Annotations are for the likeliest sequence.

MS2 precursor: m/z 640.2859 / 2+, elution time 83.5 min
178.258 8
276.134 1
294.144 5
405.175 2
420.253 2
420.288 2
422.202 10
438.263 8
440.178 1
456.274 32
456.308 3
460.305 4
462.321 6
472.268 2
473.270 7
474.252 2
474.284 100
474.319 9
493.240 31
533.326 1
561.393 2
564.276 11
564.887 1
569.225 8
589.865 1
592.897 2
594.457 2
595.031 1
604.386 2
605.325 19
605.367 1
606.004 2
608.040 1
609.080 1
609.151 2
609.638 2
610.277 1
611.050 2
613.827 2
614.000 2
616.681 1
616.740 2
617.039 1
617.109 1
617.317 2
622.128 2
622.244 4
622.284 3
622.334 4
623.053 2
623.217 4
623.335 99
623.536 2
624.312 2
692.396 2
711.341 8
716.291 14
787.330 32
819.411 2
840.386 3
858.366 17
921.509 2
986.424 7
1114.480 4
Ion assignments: y2-H2O = 276.134 | y2 = 294.144 | y3-NH3 = 405.175 | y3 = 422.202 | b3 = 440.178 | y4 = 493.240 | y5 = 564.276 | b4 = 569.225 | y6 = 711.341 | b5 = 716.291 | b6 = 787.330 | y7 = 840.386 | b7 = 858.366 | b8 = 986.424 | b9 = 1114.480
Proposed peptide: YEFEFAAQQF (almost certain, 99%)
Elemental formula: C62H78N12O18; Theoretical neutral mass: 1278.5557 Da; Precursor error: +1.2 ppm; Protein match: Hyaluronidase-2 (HYAL2, Q12891); Species: Homo sapiens; Order taken from the database: Y1-F3

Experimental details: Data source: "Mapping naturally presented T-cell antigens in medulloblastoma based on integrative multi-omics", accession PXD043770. This sample is of Homo sapiens origin. The sample: material: brain tumor tissue; clinical group: medulloblastoma; extract: HLA class I immunoprecipitation (W6/32). Enzyme: none (no digestion step). Instrument used: Orbitrap Fusion Lumos. Fragmentation used: CID.